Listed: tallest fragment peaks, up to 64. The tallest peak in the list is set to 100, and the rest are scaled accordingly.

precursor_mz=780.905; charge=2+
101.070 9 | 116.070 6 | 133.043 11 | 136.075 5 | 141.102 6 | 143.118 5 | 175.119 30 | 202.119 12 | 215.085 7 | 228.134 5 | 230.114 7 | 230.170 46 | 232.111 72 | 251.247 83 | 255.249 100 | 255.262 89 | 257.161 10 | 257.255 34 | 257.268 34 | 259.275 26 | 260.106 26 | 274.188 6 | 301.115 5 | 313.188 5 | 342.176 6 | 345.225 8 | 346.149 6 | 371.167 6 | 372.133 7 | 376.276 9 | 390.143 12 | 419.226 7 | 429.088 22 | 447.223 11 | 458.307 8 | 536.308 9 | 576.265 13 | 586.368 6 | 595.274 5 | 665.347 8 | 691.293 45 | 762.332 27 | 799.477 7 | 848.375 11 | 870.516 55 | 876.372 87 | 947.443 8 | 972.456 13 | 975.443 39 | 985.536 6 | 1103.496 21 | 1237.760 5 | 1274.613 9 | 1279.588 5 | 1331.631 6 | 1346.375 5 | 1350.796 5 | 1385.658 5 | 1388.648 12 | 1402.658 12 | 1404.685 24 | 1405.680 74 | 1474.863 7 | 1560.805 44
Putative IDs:
* (+229.16)-GC(+57.02)EDANVQLAVR [confident]
Modified residues: a TMT 6/10/11-plex tag on the N-terminus and carbamidomethylation on C2 | Elemental formula: C61[13C]4H110N19[15N]O22S | Theoretical neutral mass: 1559.7929 Da | Explained intensity: 41% | Organism: Cyprinodon variegatus
Ion assignments:
* 101.07 = Imm-Q
* 133.04 = Imm-C(cam)
* 175.12 = y1
* 230.17 = intact tag
* 257.16 = y2-NH3
* 274.19 = y2
* 301.12 = DAN internal
* 313.19 = QLA internal
* 342.18 = NVQ internal
* 345.23 = y3
* 419.23 = a2
* 447.22 = b2
* 458.31 = y4
* 576.27 = b3
* 586.37 = y5
* 691.29 = b4
* 762.33 = b5
* 799.48 = y7
* 848.38 = a6
* 870.52 = y8
* 876.37 = b6
* 947.44 = a7
* 975.44 = b7
* 985.54 = y9
* 1103.50 = b8
* 1274.61 = y11
* 1560.81 = parent

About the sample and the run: Biological source: Cyprinodon variegatus. The sample: run type: fraction series; material: liver; sex: male; TMT mix: 5 ethinyl estradiol 100 ng/L pools and 5 solvent control (DMSO) pools; time: 7 days exposure. The enzyme used for digestion was trypsin. For these measurements the instrument was LTQ Orbitrap Elite.